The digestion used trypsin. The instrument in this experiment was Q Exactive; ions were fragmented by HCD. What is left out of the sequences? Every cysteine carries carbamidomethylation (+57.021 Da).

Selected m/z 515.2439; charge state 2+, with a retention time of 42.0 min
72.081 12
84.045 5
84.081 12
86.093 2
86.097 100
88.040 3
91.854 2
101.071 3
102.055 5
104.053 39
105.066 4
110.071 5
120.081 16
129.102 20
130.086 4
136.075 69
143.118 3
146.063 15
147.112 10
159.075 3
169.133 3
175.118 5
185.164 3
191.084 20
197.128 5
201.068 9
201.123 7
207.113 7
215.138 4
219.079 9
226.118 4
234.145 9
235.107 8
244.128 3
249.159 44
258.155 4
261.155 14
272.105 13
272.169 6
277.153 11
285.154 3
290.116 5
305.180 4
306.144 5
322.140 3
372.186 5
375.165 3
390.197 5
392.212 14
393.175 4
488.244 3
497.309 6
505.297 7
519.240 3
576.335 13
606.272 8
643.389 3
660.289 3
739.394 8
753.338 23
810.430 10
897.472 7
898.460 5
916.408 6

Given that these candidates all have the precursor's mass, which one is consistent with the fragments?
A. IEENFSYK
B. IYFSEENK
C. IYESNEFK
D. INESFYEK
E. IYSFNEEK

B fits best.

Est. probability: 0.90
Assignments: y1 = 147.112, y2 = 261.155, y3 = 390.197, y4 = 519.240, y5 = 606.272, y6 = 753.338, y7 = 916.408, b2 = 277.153, y1-18 = 129.102, y1-17 = 130.086, y2-17 = 244.128, y3-18 = 372.186, a2 = 249.159, int. FS-28 = 207.113, int. FS = 235.107, Imm-E-18 = 84.045, Imm-K-17 = 84.081, Imm-L/I = 86.097, Imm-E = 102.055, Imm-F = 120.081, Imm-Y = 136.075
Probably co-isolated: MSAYAISASK (2+), giving b2 = 219.079, y2 = 234.145, b3 = 290.116, y3 = 305.180, y4 = 392.212, y5 = 505.297, y6 = 576.335, y7 = 739.394, y8 = 810.430